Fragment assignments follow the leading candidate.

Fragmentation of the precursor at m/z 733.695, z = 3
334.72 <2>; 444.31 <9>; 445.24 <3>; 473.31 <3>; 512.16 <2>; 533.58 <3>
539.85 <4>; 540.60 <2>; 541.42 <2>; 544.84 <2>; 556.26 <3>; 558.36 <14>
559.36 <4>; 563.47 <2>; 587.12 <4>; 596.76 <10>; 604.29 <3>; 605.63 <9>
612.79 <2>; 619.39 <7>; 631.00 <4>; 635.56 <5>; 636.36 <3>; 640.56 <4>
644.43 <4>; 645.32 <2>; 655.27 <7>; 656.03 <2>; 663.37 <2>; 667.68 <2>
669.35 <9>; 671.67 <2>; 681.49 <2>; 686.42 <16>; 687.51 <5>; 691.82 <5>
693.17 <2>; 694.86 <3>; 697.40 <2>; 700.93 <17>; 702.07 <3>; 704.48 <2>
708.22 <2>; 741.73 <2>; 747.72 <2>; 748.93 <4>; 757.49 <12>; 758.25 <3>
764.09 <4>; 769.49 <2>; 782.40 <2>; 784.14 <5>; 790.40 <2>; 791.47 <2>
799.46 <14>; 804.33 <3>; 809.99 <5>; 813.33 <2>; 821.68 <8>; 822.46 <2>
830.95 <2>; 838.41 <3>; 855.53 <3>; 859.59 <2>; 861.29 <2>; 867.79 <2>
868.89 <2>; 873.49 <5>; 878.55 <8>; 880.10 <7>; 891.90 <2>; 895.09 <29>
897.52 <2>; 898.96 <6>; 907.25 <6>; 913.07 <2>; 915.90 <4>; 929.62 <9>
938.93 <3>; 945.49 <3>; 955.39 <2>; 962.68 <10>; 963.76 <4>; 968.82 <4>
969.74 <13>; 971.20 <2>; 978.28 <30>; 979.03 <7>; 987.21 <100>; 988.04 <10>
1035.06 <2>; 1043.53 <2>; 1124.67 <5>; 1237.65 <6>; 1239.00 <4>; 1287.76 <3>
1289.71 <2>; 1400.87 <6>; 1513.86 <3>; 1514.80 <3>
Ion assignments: 444.31 (y4); 445.24 (y4 iso1); 558.36 (y5); 559.36 (y5 iso1); 619.39 (b11++); 669.35 (y6-NH3); 686.42 (y6); 687.51 (y6 iso1); 700.93 (b12++); 757.49 (b13++); 799.46 (y7); 821.68 (b14++); 878.55 (b15++); 880.10 (y15++); 929.62 (y16++); 945.49 (y8-NH3); 962.68 (y8); 963.76 (y8 iso1); 978.28 (y17-H2O++); 987.21 (y17++); 1124.67 (b10); 1237.65 (b11); 1400.87 (b12); 1513.86 (b13); 1514.80 (b13 iso1)
Proposed sequence: LIS[Formyl]VDTEHSNIYLQNGPDR
Posterior probability: 0.85
Molecular formula: C94H147N27O34
Matched intensity: 53%
Bonds covered: 9 of 18
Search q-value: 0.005
Source protein: Ceruloplasmin (CP, P00450)
Location: 44-62
Species: Homo sapiens
Residues the ladder does not order: D5-N10, G16-R19

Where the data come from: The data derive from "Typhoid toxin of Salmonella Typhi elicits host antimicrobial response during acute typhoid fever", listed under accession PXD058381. The sample was obtained from Homo sapiens. The enzyme used for digestion was trypsin. Tandem mass spectra were obtained on LTQ Orbitrap Elite by means of CID fragmentation. Low-resolution MS/MS; allow 0.5 m/z on fragment masses.